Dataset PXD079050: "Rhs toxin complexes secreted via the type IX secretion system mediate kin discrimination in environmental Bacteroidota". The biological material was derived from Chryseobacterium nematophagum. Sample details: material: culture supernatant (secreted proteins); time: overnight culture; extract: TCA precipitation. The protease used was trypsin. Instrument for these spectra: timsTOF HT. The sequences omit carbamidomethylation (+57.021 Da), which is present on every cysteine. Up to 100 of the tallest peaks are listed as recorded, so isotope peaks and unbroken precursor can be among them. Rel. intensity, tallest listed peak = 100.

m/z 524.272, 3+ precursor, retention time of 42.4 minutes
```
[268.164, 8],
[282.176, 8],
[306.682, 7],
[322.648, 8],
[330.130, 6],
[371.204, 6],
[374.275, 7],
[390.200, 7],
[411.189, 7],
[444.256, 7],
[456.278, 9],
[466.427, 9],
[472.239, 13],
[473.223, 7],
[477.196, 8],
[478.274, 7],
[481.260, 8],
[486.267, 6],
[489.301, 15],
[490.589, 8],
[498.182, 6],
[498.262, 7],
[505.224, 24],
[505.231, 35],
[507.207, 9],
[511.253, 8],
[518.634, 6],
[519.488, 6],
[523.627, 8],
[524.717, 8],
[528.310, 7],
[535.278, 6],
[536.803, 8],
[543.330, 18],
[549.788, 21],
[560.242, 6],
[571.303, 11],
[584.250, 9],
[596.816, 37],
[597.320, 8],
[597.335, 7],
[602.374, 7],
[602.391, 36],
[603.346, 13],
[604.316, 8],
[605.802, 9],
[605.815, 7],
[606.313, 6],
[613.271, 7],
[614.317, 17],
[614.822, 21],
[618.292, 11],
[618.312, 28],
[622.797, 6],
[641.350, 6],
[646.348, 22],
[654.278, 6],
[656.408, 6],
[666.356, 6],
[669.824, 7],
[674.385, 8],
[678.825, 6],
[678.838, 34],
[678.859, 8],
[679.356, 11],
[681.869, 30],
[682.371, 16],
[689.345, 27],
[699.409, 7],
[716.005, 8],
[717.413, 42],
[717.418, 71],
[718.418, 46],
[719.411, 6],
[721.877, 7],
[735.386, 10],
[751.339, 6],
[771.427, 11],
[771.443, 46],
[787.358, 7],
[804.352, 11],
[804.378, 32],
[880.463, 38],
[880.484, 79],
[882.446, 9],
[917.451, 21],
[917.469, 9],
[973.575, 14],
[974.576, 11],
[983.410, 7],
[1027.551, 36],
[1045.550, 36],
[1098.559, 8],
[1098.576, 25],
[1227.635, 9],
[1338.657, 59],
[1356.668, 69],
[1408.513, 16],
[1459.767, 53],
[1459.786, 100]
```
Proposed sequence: TIEEAFYDLDKVK
Assignment confidence: 0.99
Mods: none
Molecular formula: C72H111N15O24
Calculated monoisotopic mass: 1569.7926 Da
Share of listed intensity explained: 33%
From protein: fumarylacetoacetase (fahA, A0A3M7LA29)
Position in protein: 102-114
Organism: Chryseobacterium nematophagum
Order not shown by the fragments: K11-K13
What each peak is: 374.28 = y(3); 489.30 = y(4); 602.39 = y(5); 717.41 = y(6); 880.48 = y(7); 1027.55 = y(8); 1098.58 = y(9); 549.79 = y(9)++; 1227.64 = y(10); 614.32 = y(10)++; 1356.67 = y(11); 678.84 = y(11)++; 735.39 = y(12)++; 490.59 = y(12)+++; 473.22 = b(4); 699.41 = y(6)-H2O; 605.80 = y(10)-NH3++; 1338.66 = y(11)-H2O; 669.82 = y(11)-H2O++; 330.13 = EEA internal; 472.24 = DLDK internal; 477.20 = EEAF internal; 507.21 = YDLD internal; 614.82 = y(10)++ M+1